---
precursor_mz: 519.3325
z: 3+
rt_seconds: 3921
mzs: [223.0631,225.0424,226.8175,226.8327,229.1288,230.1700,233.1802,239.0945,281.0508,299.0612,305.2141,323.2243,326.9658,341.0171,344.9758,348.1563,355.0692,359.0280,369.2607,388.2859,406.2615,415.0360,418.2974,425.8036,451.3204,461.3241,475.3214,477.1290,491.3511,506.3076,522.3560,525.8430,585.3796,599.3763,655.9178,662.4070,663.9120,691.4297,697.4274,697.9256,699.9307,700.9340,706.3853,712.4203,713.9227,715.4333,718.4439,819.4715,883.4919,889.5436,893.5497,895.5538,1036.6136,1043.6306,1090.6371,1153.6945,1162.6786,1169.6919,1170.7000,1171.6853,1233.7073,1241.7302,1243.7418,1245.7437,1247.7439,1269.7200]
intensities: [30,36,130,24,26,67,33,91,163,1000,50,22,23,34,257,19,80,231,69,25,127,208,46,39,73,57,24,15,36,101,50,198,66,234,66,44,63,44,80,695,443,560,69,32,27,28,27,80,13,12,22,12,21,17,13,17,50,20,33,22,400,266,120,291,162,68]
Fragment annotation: 506.3076 y4; 706.3853 y6; 819.4715 y7; 369.2607 b1++; 425.8036 b2++; 461.3241 b3++; 525.8430 b4++; 599.3763 b5++; 655.9178 b6++; 229.1288 y2-NH3; 305.2141 whole tag
Match: (+304.21)-K(+304.21)IAEFIAR
Match confidence: 0.90
Close rivals: none found
Monoisotopic mass: 1554.9743 Da; Precursor mass error: +0.9 ppm; Share of listed intensity explained: 13%; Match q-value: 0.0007; Species: Bdellovibrio bacteriovorus; Stretches of unproven order: A7-R8

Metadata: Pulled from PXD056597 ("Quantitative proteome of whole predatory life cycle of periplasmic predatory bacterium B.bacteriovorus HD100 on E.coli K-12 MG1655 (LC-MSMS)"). Organism(s): Bdellovibrio bacteriovorus HD100. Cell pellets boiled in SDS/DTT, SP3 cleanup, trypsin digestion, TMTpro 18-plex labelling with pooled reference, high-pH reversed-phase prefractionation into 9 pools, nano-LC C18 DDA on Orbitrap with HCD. Protease: trypsin. Measurements were performed with Orbitrap Fusion Lumos as the instrument.